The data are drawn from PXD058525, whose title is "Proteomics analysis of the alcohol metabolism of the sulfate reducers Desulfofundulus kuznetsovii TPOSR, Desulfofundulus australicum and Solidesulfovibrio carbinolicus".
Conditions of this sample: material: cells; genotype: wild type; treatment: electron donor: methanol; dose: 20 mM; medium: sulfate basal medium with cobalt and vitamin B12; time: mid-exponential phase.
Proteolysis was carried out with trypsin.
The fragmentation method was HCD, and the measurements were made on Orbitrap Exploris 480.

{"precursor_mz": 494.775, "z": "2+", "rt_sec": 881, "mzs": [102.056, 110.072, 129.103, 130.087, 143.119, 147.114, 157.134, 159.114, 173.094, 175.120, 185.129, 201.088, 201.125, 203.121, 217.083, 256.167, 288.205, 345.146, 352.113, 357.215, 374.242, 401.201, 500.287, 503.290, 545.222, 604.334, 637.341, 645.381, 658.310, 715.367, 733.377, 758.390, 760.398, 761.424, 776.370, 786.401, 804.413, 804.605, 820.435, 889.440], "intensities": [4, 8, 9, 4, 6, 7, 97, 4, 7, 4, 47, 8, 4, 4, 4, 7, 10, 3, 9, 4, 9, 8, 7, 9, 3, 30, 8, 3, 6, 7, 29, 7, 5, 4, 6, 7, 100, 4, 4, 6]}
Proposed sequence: ALAETENLK
Match confidence: high
Other possibilities: none close
Calculated monoisotopic mass: 987.5237 Da; Cleavages seen: 6 of 8; Protein match: Protein GrpE (grpE, A0A4V0YQQ8); Residues the ladder does not order: A1-L2, N7-L8
Fragment ions: imm. E (102.056), y1-H2O (129.103), y1-NH3 (130.087), y1 (147.114), a2 (157.134), internal AE-CO (173.094), b2 (185.129), internal AE (201.088), b3 (256.167), y3-NH3 (357.215), y3 (374.242), y4 (503.290), y5 (604.334), y6-H2O (715.367), y6 (733.377), y7-H2O (786.401), y7 (804.413)